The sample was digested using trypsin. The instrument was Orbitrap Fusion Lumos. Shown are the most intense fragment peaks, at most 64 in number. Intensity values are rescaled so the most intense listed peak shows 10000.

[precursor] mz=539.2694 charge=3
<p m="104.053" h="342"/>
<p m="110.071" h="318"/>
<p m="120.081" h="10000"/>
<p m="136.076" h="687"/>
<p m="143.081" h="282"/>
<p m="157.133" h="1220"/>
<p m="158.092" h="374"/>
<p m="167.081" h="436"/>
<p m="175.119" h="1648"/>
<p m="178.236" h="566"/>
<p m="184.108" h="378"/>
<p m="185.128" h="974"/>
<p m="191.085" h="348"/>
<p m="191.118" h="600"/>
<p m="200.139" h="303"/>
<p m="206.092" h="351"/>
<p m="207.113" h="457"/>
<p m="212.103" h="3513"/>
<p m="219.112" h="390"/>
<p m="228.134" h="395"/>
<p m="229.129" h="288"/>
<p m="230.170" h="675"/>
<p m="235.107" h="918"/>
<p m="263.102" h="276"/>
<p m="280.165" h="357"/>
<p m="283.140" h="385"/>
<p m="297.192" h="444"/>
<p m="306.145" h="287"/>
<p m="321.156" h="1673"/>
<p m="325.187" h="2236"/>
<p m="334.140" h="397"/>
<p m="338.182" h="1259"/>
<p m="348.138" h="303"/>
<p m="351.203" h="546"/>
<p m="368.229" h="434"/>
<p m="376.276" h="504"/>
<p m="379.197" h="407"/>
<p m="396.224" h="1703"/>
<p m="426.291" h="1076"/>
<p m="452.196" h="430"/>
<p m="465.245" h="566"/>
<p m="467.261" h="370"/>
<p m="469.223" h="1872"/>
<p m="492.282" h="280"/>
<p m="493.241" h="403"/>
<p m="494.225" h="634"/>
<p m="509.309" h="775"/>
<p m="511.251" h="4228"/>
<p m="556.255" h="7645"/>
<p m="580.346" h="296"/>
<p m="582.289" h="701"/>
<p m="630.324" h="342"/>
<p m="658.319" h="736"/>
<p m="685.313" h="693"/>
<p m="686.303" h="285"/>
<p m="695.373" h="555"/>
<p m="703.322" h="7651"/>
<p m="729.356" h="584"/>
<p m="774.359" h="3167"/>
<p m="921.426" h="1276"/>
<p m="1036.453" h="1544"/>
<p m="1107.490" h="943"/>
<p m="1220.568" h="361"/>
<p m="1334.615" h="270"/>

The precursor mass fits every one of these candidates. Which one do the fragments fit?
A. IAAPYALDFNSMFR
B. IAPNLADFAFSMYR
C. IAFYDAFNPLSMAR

Option: B; peptide: IAPNLADFAFSMYR.

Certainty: 0.99
Ions assigned: 175.12 (y1); 338.18 (y2); 469.22 (y3); 556.26 (y4); 703.32 (y5); 774.36 (y6); 921.43 (y7); 1036.45 (y8); 1107.49 (y9); 1220.57 (y10); 1334.62 (y11); 185.13 (b2); 396.22 (b4); 509.31 (b5); 580.35 (b6); 695.37 (b7); 158.09 (y1-NH3); 321.16 (y2-NH3); 452.20 (y3-NH3); 685.31 (y5-H2O); 686.30 (y5-NH3); 379.20 (b4-NH3); 492.28 (b5-NH3); 157.13 (a2); 368.23 (a4); 184.11 (int PN-CO); 191.12 (int FA-CO); 200.14 (int NL-CO); 207.11 (int FS-CO); 212.10 (int PN); 219.11 (int FA); 228.13 (int NL); 235.11 (int FS); 263.10 (int DF); 283.14 (int APN); 306.15 (int AFS); 325.19 (int PNL); 334.14 (int ADF); 511.25 (int PNLAD); 658.32 (int PNLADF); 104.05 (M immonium); 120.08 (F immonium); 136.08 (Y immonium)